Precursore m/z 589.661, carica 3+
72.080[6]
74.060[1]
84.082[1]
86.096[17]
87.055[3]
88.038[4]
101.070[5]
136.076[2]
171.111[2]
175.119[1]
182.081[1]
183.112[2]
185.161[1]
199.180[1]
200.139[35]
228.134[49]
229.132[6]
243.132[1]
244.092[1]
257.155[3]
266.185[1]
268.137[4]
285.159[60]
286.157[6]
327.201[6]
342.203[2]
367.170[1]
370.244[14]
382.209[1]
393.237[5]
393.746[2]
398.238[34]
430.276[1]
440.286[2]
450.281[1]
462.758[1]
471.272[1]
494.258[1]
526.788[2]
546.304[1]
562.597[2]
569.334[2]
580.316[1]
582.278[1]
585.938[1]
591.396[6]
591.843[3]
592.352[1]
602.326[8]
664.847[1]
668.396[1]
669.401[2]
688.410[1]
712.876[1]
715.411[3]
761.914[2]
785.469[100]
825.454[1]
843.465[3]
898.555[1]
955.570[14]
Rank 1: NLVLEVQQQLGDGVVR [99%]
Calculated mass: 1765.9686 Da
Share of listed intensity explained: 34%
Taxon: Methylotuvimicrobium alcaliphilum
Neutral mass: 1765.961 Da
Order taken from the database: N1-L2, G11-D12, G13-V15
Assigned peaks:
imm V 72.080
imm L/I 86.096
a1 87.055
imm D 88.038
imm Q 101.070
y1 175.119
a2 200.139
b2 228.134
b3 327.201
int. VLE 342.203
y4 430.276
b4 440.286
b5 569.334
y6 602.326
b6 668.396
y7 715.411
y14-NH3++ 761.914
y8-H2O 825.454
y8 843.465

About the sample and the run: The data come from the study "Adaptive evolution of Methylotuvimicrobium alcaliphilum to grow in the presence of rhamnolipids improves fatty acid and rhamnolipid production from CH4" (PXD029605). Taxonomy: Methylotuvimicrobium alcaliphilum 20Z. The study asks how a Methylotuvimicrobium alcaliphilum strain adapted by laboratory evolution to tolerate rhamnolipids differs from its parent when grown on methane without rhamnolipids. The wild-type and adapted (DASS) strains were grown in triplicate in Pi medium under methane–air, and cells were harvested at 24 and 48 h for whole-proteome analysis. Proteomic results were combined with metabolite and fatty acid measurements. Sample details: material: cells; medium: Pi medium with methane. Cleaved with trypsin. Instrument | 6550 iFunnel Q-TOF LC/MS.